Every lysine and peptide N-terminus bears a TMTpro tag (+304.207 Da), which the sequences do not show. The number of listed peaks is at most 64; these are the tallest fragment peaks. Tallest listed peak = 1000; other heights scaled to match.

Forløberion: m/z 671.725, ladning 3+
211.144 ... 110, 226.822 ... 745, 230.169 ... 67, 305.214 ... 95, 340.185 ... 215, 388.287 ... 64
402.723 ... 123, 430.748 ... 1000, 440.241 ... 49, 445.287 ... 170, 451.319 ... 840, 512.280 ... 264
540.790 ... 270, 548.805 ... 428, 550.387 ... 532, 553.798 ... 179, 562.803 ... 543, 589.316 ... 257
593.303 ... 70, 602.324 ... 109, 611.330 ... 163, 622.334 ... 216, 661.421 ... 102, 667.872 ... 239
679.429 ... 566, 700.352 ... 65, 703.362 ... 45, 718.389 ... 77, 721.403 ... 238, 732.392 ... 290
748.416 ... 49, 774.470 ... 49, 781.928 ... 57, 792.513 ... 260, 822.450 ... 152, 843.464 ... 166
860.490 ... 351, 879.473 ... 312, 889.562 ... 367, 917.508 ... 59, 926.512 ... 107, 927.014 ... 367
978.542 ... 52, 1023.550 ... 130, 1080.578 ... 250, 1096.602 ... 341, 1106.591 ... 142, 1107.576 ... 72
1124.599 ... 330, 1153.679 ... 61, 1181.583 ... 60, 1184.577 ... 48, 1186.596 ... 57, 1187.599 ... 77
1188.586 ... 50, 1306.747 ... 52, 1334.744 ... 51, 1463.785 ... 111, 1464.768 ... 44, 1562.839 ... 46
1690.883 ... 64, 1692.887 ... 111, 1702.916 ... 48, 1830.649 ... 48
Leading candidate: RVAGGDYTPLEVK
Conf.: 99%
Intensity explained: 63%; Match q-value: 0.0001; Precursor neutral mass: 2012.153 Da
What each peak is:
PL internal: 211.144
tag ion: 305.214
PLE internal: 340.185
b6++: 430.748
y5++: 445.287
y1+: 451.319
b7++: 512.280
y2+: 550.387
b8-H2O++: 553.798
b8++: 562.803
b9-H2O++: 602.324
b9++: 611.330
y3-H2O+: 661.421
b10++: 667.872
y3+: 679.429
y11-H2O++: 718.389
b11++: 732.392
b12++: 781.928
y4+: 792.513
b6-NH3+: 843.464
b6+: 860.490
y5+: 889.562
b7+: 1023.550
a8+: 1096.602
b8-H2O+: 1106.591
b8-NH3+: 1107.576
b8+: 1124.599
y7+: 1153.679
a10+: 1306.747
b10+: 1334.744
b11+: 1463.785
b12+: 1562.839

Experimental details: The specimen is from Bdellovibrio bacteriovorus HD100. Conditions of this sample: strain: HD100 and K-12 MG1655; material: cell pellet; genotype: wild type; medium: Ca/HEPES buffer. Protease for the digest: trypsin. The instrument used was Orbitrap Fusion Lumos.